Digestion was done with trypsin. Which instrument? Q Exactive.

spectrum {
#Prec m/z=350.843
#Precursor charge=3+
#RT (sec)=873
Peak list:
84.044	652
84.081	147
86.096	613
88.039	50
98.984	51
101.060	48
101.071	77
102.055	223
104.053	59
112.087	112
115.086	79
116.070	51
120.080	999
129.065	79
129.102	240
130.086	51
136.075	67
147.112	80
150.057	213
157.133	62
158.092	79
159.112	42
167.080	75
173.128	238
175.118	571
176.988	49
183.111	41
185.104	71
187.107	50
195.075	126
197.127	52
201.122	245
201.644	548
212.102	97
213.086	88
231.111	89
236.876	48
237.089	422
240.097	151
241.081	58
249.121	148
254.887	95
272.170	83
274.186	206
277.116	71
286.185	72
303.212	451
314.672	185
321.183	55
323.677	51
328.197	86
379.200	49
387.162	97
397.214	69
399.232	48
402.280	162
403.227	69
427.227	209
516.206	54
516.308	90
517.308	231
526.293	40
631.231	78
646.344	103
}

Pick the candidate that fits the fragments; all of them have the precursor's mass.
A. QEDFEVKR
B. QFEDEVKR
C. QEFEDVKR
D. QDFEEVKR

The peptide is QEFEDVKR (C). Matched b and y ions per candidate: 5 for A, 6 for B, 8 for C and 4 for D.

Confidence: very strong, 99%
Ion assignments: 120.08 immonium F | 84.04 immonium E-H2O | 175.12 y1 | 201.64 y3 2+ | 303.21 y2 | 517.31 y4 | 102.06 immonium E | 314.67 y5-H2O 2+ | 402.28 y3 | 240.10 b2-H2O | 249.12 internal-EF-CO | 84.08 immonium K-NH3 | 112.09 immonium R-NH3 | 646.34 y5 | 387.16 b3-H2O | 158.09 y1-NH3 | 631.23 b5-H2O | 101.07 a1 | 286.19 y2-NH3 | 277.12 internal-EF | 397.21 y6 2+ | 241.08 b2-NH3 | 516.21 b4-H2O | 323.68 y5 2+ | 88.04 immonium D